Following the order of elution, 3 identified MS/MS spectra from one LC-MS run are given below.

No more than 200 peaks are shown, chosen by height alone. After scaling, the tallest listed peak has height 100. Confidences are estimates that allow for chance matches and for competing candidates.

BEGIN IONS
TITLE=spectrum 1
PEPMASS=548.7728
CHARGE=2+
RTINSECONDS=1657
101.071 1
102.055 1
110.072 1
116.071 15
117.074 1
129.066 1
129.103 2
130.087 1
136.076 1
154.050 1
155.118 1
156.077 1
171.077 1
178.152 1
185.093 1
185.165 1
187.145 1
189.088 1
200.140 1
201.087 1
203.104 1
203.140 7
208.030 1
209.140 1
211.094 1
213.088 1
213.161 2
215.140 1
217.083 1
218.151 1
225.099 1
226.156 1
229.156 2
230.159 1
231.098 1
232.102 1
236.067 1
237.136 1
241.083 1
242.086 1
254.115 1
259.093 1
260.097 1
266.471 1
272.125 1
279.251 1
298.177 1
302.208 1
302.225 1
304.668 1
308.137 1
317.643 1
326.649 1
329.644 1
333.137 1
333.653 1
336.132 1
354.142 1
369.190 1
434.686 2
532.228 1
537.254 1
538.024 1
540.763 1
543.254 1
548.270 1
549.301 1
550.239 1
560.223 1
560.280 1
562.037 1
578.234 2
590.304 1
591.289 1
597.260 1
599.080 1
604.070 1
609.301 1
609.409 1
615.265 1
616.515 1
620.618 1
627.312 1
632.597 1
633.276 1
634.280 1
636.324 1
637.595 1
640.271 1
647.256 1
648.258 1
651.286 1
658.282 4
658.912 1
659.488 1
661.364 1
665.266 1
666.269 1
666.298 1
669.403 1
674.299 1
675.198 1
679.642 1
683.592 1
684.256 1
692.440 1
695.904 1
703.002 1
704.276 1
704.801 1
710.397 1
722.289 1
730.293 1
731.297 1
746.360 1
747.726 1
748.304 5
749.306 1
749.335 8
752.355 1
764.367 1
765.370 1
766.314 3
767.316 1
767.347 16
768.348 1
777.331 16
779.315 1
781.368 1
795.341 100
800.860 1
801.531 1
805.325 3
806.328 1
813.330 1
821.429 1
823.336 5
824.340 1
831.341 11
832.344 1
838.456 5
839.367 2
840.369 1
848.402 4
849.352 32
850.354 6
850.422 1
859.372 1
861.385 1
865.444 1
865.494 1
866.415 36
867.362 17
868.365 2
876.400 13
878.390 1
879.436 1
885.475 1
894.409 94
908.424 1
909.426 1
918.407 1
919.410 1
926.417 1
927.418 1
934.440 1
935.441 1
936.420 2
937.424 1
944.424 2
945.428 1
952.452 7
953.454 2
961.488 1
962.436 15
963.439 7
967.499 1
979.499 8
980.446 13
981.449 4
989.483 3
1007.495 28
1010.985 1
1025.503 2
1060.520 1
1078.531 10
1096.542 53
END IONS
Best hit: EEQRDHVIA
P(correct): 99%
Other candidates: none close
What each peak is: 203.140 -> y2 | 302.208 -> y3 | 710.397 -> y6 | 838.456 -> y7 | 967.499 -> y8 | 259.093 -> b2 | 543.254 -> b4 | 658.282 -> b5 | 329.644 -> b5++ | 795.341 -> b6 | 894.409 -> b7 | 1007.495 -> b8 | 821.429 -> y7-NH3 | 241.083 -> b2-H2O | 640.271 -> b5-H2O | 777.331 -> b6-H2O | 876.400 -> b7-H2O | 989.483 -> b8-H2O | 102.055 -> a1 | 231.098 -> a2 | 767.347 -> a6 | 866.415 -> a7 | 979.499 -> a8 | 1096.542 -> prec | 185.165 -> internal VI-CO | 209.140 -> internal HV-CO | 213.161 -> internal VI | 237.136 -> internal HV | 537.254 -> internal QRDH | 101.071 -> immonium Q | 110.072 -> immonium H | 232.102 -> a2 13C | 242.086 -> b2-H2O 13C | 260.097 -> b2 13C | 768.348 -> a6 13C

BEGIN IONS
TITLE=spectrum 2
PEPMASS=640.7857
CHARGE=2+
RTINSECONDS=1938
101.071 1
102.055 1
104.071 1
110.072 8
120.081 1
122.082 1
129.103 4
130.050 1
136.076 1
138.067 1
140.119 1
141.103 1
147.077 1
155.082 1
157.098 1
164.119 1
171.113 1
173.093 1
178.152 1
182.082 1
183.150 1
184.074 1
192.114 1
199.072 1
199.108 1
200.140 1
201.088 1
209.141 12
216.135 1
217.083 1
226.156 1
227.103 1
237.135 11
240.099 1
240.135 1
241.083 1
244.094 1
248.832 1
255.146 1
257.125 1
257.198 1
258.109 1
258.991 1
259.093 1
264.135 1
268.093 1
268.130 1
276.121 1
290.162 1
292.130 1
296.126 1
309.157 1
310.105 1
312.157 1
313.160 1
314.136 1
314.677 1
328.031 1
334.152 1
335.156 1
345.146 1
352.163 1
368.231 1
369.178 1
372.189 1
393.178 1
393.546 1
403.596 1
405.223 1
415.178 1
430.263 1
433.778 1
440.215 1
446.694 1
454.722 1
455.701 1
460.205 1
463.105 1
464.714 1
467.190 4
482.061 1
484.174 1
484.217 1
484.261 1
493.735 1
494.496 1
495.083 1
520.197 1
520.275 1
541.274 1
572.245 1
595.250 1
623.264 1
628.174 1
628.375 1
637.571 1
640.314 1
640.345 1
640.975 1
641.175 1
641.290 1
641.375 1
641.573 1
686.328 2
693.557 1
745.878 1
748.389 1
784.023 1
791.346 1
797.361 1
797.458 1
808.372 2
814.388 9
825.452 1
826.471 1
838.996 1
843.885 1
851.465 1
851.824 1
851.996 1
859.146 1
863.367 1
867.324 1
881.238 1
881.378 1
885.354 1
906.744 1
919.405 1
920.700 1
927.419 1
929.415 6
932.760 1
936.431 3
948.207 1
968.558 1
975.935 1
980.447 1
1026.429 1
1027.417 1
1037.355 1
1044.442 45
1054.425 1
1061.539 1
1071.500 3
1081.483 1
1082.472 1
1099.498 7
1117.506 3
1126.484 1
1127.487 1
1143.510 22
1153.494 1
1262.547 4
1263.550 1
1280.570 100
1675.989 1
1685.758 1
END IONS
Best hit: HVDDQGRQYY
P(correct): 99%
Other candidates: none close
What each peak is: 182.082 -> y1 | 345.146 -> y2 | 686.328 -> y5 | 814.388 -> y6 | 929.415 -> y7 | 1044.442 -> y8 | 1143.510 -> y9 | 237.135 -> b2 | 352.163 -> b3 | 467.190 -> b4 | 595.250 -> b5 | 808.372 -> b7 | 936.431 -> b8 | 1099.498 -> b9 | 797.361 -> y6-NH3 | 1026.429 -> y8-H2O | 1027.417 -> y8-NH3 | 1126.484 -> y9-NH3 | 334.152 -> b3-H2O | 791.346 -> b7-NH3 | 919.405 -> b8-NH3 | 460.205 -> b8-NH3++ | 1081.483 -> b9-H2O | 1082.472 -> b9-NH3 | 209.141 -> a2 | 1071.500 -> a9 | 1280.570 -> prec | 244.094 -> internal DQ | 264.135 -> internal QY-CO | 292.130 -> internal QY | 101.071 -> immonium Q | 110.072 -> immonium H | 136.076 -> immonium Y | 335.156 -> b3-H2O 13C | 1127.487 -> y9-NH3 13C

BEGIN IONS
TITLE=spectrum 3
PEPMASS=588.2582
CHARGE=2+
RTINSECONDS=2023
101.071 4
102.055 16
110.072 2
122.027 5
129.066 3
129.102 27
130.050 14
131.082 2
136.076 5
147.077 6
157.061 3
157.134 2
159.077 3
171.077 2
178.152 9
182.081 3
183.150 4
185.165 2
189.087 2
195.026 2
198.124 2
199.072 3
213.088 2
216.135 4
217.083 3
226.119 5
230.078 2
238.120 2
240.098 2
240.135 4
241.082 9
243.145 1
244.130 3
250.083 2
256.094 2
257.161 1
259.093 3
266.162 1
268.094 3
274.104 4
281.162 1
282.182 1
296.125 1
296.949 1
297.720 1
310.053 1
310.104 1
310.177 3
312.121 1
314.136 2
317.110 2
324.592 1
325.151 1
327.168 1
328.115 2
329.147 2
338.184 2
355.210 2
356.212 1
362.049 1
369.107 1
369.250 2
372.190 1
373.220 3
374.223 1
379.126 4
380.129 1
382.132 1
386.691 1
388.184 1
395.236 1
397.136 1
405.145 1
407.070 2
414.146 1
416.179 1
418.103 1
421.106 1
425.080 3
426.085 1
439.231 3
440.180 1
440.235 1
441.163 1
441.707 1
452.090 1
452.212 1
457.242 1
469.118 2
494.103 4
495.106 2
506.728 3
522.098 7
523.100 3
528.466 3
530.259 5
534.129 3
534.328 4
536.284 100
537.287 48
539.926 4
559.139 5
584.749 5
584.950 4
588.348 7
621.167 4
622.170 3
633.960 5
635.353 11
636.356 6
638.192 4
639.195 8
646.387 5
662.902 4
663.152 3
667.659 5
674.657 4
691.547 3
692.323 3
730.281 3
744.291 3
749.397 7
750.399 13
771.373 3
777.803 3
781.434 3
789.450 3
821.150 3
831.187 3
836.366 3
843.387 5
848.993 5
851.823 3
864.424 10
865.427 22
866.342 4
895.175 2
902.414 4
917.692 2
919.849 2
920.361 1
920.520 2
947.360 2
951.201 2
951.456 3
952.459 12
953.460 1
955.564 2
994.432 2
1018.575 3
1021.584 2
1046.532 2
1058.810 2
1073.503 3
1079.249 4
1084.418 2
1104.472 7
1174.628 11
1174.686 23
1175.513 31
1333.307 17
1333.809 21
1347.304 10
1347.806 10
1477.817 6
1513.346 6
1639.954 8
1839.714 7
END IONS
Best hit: ASDMKDMSKY
P(correct): 90%
Other candidates: none close
What each peak is: 182.081 -> y1 | 310.177 -> y2 | 771.373 -> y6 | 902.414 -> y7 | 1104.472 -> y9 | 159.077 -> b2 | 274.104 -> b3 | 405.145 -> b4 | 866.342 -> b8 | 994.432 -> b9 | 256.094 -> b3-H2O | 131.082 -> a2 | 1175.513 -> prec | 136.076 -> immonium Y

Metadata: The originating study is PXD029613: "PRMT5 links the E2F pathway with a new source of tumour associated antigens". Sample species: Homo sapiens. Conditions of this sample: strain: HCT116; material: colon cancer cells. Protease: none. Note that the instrument was Orbitrap Fusion Lumos.